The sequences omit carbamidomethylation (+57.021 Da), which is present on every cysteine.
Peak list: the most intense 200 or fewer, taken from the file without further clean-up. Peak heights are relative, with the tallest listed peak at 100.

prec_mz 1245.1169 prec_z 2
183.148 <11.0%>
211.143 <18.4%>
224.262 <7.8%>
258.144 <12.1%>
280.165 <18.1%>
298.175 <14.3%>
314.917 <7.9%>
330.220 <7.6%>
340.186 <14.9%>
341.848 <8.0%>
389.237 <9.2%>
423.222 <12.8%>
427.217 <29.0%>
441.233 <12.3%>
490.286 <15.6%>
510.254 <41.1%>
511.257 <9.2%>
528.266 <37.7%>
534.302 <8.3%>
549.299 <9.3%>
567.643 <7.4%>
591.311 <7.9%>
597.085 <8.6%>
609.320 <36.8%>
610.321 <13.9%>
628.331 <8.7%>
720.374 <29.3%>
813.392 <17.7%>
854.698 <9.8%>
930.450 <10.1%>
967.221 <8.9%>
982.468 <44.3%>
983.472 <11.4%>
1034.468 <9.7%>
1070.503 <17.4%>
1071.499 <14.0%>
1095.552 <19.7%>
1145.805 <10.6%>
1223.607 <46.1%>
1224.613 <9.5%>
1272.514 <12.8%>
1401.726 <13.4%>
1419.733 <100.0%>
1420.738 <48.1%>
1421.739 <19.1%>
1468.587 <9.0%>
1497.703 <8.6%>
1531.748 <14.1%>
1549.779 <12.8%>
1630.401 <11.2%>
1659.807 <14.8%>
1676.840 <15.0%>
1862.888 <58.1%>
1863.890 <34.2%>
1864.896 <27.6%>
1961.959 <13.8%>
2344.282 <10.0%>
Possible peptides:
#1 SPIETVGEQEPVGAIFDTETLEK - firm, 99%
PTMs: none | Molecular formula: C109H173N25O41 | Calculated monoisotopic mass: 2488.2221 Da | Error: -1.1 ppm | Matched intensity: 81% | Bond coverage: 12 of 22 | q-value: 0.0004 | Neutral mass: 2488.219 Da | Cleavage: one end was not made by the enzyme | Stretches of unproven order: S1-I3, G7-E8, Q9-E10, P11-V12, G13-A14, F16-D17, T18-E19, L21-K23
Fragment matches: 183.148: int PI-28 | 211.143: int PI | 258.144: y2-18 | 280.165: b3-18 | 298.175: b3 | 340.186: int PIE | 389.237: y3 | 427.217: b4 | 441.233: int PIET | 490.286: y4 | 510.254: b5-18 | 511.257: b5-18 13C | 528.266: b5 | 609.320: b6-18 | 610.321: b6-18 13C | 720.374: y6 | 813.392: b8 | 982.468: y8 | 983.472: y8 13C | 1070.503: b10 | 1071.499: b10 13C | 1095.552: y9 | 1223.607: y11 | 1224.613: y11 13C | 1401.726: y13-18 | 1419.733: y13 | 1420.738: y13 13C | 1421.739: y13 13C2 | 1531.748: y14-17 | 1659.807: y15-17 | 1676.840: y15 | 1862.888: y17 | 1863.890: y17 13C | 1864.896: y17 13C2 | 1961.959: y18

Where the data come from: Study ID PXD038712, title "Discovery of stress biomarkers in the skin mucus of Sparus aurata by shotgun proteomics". The sample analysed here came from Sparus aurata. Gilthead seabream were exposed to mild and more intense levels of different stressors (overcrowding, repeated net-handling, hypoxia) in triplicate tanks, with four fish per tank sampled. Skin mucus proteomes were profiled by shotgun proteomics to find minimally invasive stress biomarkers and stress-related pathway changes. Recorded for this sample: material: skin mucus; treatment: hypoxia. Digested with trypsin. The mass spectrometer was Q Exactive.